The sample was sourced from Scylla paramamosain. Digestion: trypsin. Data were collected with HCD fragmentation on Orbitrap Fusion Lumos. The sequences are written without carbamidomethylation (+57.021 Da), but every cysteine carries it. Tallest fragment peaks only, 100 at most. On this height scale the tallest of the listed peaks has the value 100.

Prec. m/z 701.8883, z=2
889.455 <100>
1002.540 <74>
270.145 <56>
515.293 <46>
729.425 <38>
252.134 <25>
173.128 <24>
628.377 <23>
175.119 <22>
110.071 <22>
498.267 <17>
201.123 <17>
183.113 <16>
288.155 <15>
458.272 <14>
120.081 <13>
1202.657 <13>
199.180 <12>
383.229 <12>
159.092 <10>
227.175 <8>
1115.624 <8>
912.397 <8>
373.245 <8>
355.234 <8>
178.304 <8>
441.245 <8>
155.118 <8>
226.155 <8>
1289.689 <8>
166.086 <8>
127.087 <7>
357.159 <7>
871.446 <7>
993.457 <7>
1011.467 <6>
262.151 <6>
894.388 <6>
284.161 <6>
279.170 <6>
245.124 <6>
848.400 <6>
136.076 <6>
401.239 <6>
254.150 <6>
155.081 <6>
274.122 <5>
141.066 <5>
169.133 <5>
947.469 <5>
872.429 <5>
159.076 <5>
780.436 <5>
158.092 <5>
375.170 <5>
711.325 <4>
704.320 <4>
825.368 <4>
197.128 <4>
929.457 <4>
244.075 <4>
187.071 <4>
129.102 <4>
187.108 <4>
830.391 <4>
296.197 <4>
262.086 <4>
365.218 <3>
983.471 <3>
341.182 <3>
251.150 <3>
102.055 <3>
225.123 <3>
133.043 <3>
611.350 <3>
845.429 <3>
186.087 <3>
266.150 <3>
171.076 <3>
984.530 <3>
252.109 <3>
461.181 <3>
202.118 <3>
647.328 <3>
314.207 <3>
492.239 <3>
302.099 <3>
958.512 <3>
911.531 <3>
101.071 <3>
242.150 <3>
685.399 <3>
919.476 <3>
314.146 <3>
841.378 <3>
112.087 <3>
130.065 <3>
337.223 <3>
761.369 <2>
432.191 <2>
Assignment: LSSIICTIGPVSR
Probability: 99%
Matched intensity: 71%
Bonds covered: 11 of 12
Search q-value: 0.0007
From protein: Pyruvate kinase (O3P69_019659, A0AAW0SXD5)
Species: Scylla paramamosain
Neutral mass: 1401.762 Da
Stretches of unproven order: P10-V11
What each peak is:
175.12  y(1)
262.15  y(2)
458.27  y(4)
515.29  y(5)
628.38  y(6)
729.43  y(7)
365.22  y(7)++
889.46  y(8)
1002.54  y(9)
1115.62  y(10)
1202.66  y(11)
1289.69  y(12)
201.12  b(2)
288.16  b(3)
401.24  b(4)
158.09  y(1)-NH3
245.12  y(2)-NH3
441.25  y(4)-NH3
498.27  y(5)-NH3
611.35  y(6)-NH3
871.45  y(8)-H2O
872.43  y(8)-NH3
984.53  y(9)-H2O
183.11  b(2)-H2O
270.15  b(3)-H2O
383.23  b(4)-H2O
173.13  a(2)
373.25  a(4)
127.09  int. GP-CO
155.08  int. GP
169.13  int. PV-CO
187.11  int. VS
197.13  int. PV
199.18  int. II-CO
227.18  int. II
244.08  int. CT-H2O
254.15  int. GPV
262.09  int. CT
266.15  int. PVS-H2O
274.12  int. IC
284.16  int. PVS
296.20  int. SII-H2O
314.21  int. SII
341.18  int. GPVS
357.16  int. ICT-H2O
375.17  int. ICT
432.19  int. CTIG
112.09  R-NH3 immonium
133.04  C(cam) immonium